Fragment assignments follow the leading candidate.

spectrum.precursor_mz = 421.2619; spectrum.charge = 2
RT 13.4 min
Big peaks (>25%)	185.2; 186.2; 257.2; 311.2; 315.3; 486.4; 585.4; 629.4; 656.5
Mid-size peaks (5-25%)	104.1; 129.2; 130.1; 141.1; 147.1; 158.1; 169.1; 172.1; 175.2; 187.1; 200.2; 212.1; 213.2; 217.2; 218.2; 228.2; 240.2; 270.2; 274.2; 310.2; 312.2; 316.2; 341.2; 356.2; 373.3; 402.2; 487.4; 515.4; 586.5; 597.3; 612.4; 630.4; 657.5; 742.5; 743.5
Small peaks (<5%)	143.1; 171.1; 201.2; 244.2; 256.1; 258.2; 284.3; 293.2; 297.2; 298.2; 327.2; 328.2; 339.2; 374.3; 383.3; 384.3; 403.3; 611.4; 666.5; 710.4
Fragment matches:
- y1 +K, 147.1
- y2 +A, 218.2
- y3 +P, 315.3
- y4 +S, 402.2
- y5 +L, 515.4
- y6 +N, 629.4
- y7 +L, 742.5
- b2 +VL, 213.2
- b3 +N, 327.2
- y1-H2O, 129.2
- y2-H2O, 200.2
- y3-H2O, 297.2
- y6-H2O, 611.4
- y6-NH3, 612.4
- b3-NH3, 310.2
- a2, 185.2
- y4 isotope, 403.3
- y6 isotope, 630.4
- y7 isotope, 743.5
Best hit: VLNLSPAK, 99%
Modified residues: none
Formula: C38H68N10O11
Explained intensity: 33%
Measured neutral mass: 840.509 Da
Residues the ladder does not order: none

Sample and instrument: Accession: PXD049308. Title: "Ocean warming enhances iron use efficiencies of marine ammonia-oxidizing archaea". The biological material was derived from Nitrosopumilus maritimus SCM1. Recorded for this sample: strain: SCM1; material: whole cells; medium: trace metal clean medium with 1 mM ammonia. Peptides were produced with trypsin as the protease. Acquired on Orbitrap Fusion. Fragment m/z values are accurate only to about 0.5.